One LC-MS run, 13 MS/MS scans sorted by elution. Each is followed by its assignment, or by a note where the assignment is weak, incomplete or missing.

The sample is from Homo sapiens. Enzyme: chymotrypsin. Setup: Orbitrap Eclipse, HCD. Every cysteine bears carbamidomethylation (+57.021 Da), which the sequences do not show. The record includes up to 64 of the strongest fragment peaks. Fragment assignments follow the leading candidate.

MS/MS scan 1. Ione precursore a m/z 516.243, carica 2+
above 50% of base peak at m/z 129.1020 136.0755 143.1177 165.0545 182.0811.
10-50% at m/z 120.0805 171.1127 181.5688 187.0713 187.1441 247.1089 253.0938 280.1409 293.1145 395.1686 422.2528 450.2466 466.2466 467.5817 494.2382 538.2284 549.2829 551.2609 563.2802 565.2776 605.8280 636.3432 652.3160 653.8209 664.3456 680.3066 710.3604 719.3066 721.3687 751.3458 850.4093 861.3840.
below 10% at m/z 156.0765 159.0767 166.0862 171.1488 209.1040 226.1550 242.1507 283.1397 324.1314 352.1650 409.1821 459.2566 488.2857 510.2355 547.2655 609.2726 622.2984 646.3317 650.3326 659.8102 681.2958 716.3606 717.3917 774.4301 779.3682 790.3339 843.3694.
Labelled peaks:
m/z 136.08: immonium Y
m/z 143.12: a2
m/z 159.08: GE-CO internal
m/z 171.11: b2
m/z 182.08: y1
m/z 187.07: GE internal
m/z 209.10: AH internal
m/z 242.15: b3
m/z 253.09: HD internal
m/z 280.14: AAH internal
m/z 283.14: b6^2
m/z 293.11: y2-H2O
m/z 324.13: AHD internal
m/z 352.17: HDV internal
m/z 395.17: AAHD internal
m/z 409.18: HDVG internal
m/z 422.25: a5
m/z 450.25: b5
m/z 547.27: b6-H2O
m/z 565.28: b6
m/z 646.33: b7-H2O
m/z 664.35: b7
m/z 719.31: y6
m/z 721.37: b8
m/z 790.33: y7
m/z 843.37: y8-H2O
m/z 850.41: b9
m/z 861.38: y8
Best candidate: AVAAHDVGEY
Match probability: 99%

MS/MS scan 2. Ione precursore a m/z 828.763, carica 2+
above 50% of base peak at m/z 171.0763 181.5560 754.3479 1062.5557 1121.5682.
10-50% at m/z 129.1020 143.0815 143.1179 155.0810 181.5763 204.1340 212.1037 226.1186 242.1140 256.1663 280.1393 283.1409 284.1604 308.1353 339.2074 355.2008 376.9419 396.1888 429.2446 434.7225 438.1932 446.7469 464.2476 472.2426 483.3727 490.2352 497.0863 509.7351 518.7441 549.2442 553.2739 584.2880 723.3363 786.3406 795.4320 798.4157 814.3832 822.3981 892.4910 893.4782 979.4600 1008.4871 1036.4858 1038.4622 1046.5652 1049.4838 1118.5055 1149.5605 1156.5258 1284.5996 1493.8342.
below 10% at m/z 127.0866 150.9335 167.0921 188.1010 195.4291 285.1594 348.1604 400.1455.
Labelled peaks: nothing assigned
Best candidate: not identified

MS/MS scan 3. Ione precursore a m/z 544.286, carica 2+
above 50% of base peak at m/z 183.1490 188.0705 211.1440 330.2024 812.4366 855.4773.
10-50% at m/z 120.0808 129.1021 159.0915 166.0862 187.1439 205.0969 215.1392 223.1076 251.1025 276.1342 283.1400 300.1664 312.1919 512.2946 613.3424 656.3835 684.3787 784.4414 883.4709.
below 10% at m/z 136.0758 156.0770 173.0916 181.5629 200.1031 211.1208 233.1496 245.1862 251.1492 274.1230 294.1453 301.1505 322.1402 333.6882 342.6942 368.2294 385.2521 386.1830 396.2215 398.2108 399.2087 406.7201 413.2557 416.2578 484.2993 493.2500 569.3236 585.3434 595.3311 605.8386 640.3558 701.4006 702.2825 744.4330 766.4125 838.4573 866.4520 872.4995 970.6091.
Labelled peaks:
m/z 159.09: immonium W
m/z 205.10: y1
m/z 276.13: y2
m/z 283.14: TAQ-H2O internal
m/z 301.15: TAQ internal
m/z 333.69: b7-H2O^2
m/z 342.69: b7^2
m/z 386.18: y3-H2O
m/z 398.21: b8-NH3^2
m/z 399.21: b4
m/z 406.72: b8^2
m/z 484.30: a5
m/z 512.29: b5
m/z 585.34: a6
m/z 595.33: b6-H2O
m/z 613.34: b6
m/z 656.38: a7
m/z 684.38: b7
m/z 784.44: a8
m/z 812.44: b8
m/z 855.48: a9
m/z 866.45: b9-NH3
m/z 883.47: b9
Best candidate: GGRQITAQAW
Match probability: 98%

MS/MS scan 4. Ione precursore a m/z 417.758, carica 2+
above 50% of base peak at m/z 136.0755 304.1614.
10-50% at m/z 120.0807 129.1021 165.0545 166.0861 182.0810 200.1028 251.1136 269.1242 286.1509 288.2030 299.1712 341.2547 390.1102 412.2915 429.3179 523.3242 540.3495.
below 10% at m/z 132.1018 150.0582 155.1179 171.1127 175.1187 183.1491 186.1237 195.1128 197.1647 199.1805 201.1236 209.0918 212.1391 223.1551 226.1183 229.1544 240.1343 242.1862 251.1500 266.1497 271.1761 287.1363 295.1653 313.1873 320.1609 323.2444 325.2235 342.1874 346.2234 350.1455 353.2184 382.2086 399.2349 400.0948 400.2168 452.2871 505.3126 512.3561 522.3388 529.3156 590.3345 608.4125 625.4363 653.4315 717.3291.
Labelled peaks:
m/z 136.08: immonium Y
m/z 182.08: y1
m/z 242.19: b2
m/z 295.17: y2
m/z 299.17: VAQ internal
m/z 313.19: AQL internal
m/z 323.24: b3-H2O
m/z 341.25: b3
m/z 412.29: b4
m/z 512.36: a5
m/z 522.34: b5-H2O
m/z 523.32: b5-NH3
m/z 540.35: b5
m/z 625.44: a6
m/z 653.43: b6
Best candidate: KLVAQLY
Match probability: 85%

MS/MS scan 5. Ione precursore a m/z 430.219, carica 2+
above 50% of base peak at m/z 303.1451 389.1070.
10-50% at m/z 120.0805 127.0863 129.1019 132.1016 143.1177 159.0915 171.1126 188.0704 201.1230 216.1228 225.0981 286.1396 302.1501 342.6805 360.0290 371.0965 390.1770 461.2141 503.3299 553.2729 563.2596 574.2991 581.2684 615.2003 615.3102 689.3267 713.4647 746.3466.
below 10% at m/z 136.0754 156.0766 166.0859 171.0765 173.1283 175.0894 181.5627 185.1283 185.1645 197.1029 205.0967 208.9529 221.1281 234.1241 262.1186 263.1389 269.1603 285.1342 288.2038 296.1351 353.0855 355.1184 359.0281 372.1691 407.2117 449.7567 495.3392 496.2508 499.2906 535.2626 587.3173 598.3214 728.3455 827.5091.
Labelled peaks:
m/z 120.08: immonium F
m/z 143.12: a2
m/z 166.09: y1
m/z 171.11: b2
m/z 285.13: y2-H2O
m/z 286.14: b3
m/z 296.14: ASH internal
m/z 303.15: y2
m/z 372.17: y3-H2O
m/z 390.18: y3
m/z 461.21: y4
m/z 574.30: y5
m/z 689.33: y6
m/z 746.35: y7
Best candidate: IGDLASHF
Match probability: 98%

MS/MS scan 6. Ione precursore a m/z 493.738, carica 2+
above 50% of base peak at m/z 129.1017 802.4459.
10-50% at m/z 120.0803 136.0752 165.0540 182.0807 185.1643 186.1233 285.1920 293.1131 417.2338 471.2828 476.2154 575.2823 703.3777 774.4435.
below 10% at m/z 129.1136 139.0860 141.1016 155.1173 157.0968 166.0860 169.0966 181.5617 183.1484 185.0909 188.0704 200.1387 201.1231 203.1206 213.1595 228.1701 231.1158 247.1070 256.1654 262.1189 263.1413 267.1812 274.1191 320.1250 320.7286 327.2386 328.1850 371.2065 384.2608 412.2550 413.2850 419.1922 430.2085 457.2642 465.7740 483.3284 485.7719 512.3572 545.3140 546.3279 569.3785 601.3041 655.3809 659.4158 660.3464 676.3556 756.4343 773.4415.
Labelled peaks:
m/z 136.08: immonium Y
m/z 182.08: y1
m/z 200.14: b2
m/z 293.11: y2-H2O
m/z 545.31: b5
m/z 676.36: b6
Best candidate: KAMTLMEY
Match probability: 75%

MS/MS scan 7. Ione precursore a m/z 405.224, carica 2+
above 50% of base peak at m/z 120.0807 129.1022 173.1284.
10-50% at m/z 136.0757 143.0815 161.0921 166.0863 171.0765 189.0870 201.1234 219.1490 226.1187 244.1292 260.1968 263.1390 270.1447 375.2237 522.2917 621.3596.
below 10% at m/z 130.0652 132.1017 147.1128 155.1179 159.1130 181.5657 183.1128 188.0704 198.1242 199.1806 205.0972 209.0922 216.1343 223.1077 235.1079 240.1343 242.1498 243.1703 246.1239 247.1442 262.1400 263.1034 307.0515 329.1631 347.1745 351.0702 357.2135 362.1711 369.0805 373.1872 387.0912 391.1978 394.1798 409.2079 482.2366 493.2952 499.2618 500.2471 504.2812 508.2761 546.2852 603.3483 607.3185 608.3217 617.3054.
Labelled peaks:
m/z 120.08: immonium F
m/z 132.10: y1
m/z 161.09: a2
m/z 171.08: b2-H2O
m/z 189.09: b2
m/z 243.17: y2-NH3
m/z 260.20: y2
m/z 270.14: b3-H2O
m/z 357.21: y3-H2O
m/z 362.17: VFD internal
m/z 375.22: y3
m/z 391.20: FDK internal
m/z 504.28: y4-H2O
m/z 522.29: y4
m/z 603.35: y5-H2O
m/z 621.36: y5
Best candidate: STVFDKL
Match probability: 95%

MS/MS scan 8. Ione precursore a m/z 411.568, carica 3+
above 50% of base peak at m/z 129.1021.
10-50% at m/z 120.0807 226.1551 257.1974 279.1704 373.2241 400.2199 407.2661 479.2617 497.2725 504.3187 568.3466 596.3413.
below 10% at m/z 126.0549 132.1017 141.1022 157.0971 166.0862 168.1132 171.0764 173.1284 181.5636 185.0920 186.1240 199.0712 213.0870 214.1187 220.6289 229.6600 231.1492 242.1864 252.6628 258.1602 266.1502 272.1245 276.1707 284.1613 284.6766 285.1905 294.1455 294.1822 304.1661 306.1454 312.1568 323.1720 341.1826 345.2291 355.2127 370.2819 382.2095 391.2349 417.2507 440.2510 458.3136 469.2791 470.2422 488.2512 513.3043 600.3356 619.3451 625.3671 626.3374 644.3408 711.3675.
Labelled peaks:
m/z 120.08: immonium F
m/z 132.10: y1
m/z 199.07: b2-H2O
m/z 220.63: b4-H2O^2
m/z 252.66: y4^2
m/z 272.12: GVD internal
m/z 279.17: y2
m/z 285.19: KGV internal
m/z 312.16: b3-H2O
m/z 341.18: DPK internal
m/z 373.22: PKF internal
m/z 400.22: KGVD internal
m/z 407.27: y3
m/z 440.25: b4-H2O
m/z 488.25: DPKF internal
m/z 497.27: b5-H2O
m/z 504.32: y4
m/z 596.34: b6-H2O
m/z 619.35: y5
m/z 711.37: b7-H2O
Best candidate: ESLKGVDPKFL
Match probability: 98%

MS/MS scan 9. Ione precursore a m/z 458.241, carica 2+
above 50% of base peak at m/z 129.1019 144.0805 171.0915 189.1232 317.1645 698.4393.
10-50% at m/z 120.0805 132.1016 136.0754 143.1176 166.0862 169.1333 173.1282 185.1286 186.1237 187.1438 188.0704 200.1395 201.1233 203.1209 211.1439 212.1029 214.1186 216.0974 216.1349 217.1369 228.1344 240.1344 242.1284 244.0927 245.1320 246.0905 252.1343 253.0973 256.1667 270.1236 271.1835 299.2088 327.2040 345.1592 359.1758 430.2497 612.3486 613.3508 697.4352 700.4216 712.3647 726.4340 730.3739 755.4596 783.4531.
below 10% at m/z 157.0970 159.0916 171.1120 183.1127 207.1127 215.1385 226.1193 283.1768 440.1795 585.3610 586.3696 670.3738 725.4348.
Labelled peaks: nothing assigned
Best candidate: unidentified

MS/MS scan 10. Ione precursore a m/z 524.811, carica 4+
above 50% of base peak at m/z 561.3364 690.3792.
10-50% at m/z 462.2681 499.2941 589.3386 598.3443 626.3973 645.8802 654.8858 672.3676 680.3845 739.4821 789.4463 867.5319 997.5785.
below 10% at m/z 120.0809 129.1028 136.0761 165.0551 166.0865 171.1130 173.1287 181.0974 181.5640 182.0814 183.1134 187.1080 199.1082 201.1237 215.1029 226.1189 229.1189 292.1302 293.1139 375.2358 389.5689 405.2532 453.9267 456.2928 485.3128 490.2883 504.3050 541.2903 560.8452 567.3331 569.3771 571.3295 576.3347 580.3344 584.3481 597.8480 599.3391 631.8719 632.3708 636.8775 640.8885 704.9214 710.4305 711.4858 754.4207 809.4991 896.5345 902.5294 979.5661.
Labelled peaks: nothing assigned
Best candidate: not identified

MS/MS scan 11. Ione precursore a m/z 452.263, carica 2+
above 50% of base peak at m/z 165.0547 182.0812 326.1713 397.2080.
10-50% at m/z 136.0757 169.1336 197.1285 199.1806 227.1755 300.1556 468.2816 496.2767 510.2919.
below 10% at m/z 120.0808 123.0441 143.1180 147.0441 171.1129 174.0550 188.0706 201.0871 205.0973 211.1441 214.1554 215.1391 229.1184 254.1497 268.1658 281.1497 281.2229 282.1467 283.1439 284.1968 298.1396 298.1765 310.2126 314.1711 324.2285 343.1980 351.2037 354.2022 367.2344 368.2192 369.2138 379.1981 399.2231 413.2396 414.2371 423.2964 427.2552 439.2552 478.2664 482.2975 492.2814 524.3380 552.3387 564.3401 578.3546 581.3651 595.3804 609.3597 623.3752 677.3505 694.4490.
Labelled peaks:
m/z 136.08: immonium Y
m/z 182.08: y1
m/z 199.18: a2
m/z 227.18: b2
m/z 281.15: y2
m/z 282.15: VEA-H2O internal
m/z 300.16: VEA internal
m/z 310.21: LPV internal
m/z 324.23: b3
m/z 326.17: PVE internal
m/z 397.21: PVEA internal
m/z 399.22: VEAV internal
m/z 423.30: b4
m/z 439.26: LPVE internal
m/z 496.28: PVEAV internal
m/z 552.34: b5
m/z 595.38: a6
m/z 623.38: b6
m/z 677.35: y6
Best candidate: LLPVEAVY
Match probability: 90%

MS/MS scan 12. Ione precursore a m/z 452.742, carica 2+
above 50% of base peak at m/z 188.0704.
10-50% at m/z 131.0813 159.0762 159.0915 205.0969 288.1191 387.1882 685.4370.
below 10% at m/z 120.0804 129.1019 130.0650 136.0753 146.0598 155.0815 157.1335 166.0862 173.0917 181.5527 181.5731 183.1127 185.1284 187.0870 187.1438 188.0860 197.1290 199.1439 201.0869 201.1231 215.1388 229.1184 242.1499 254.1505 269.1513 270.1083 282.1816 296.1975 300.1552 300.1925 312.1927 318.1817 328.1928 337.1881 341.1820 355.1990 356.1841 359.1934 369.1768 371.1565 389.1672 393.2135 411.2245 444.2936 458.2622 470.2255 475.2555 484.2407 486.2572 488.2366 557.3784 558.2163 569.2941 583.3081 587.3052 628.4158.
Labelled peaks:
m/z 131.08: a2
m/z 159.08: b2
m/z 159.09: immonium W
m/z 187.09: y1-H2O
m/z 205.10: y1
m/z 270.11: b3-H2O
m/z 282.18: VVT-H2O internal
m/z 288.12: b3
m/z 300.16: AEV internal
m/z 300.19: VVT internal
m/z 318.18: y2
m/z 359.19: a4
m/z 369.18: b4-H2O
m/z 387.19: b4
m/z 458.26: a5
m/z 486.26: b5
m/z 569.29: b6-H2O
m/z 587.31: b6
Best candidate: SAEVVTLW
Match probability: 95%

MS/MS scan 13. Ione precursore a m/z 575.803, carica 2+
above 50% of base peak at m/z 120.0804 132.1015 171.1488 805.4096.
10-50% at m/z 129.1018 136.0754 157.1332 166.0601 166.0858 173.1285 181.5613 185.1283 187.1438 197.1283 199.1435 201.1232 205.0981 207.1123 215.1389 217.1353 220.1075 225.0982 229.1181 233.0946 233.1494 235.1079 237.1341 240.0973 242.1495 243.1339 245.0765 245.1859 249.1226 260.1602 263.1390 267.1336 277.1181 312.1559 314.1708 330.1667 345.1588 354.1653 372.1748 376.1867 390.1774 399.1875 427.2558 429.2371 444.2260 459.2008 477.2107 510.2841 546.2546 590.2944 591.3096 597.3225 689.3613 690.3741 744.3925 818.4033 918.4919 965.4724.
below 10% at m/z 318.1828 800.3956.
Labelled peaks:
m/z 120.08: immonium F
m/z 132.10: y1
m/z 171.15: a2
m/z 199.14: b2
m/z 242.15: y2-H2O
m/z 243.13: y2-NH3
m/z 260.16: y2
m/z 312.16: DLT-H2O internal
m/z 314.17: b3
m/z 330.17: DLT internal
m/z 372.17: y3-NH3
m/z 427.26: b4
m/z 429.24: VDLT internal
m/z 597.32: b6-H2O
m/z 744.39: b7-H2O
Best candidate: VVDLTSFEQL
Match probability: 90%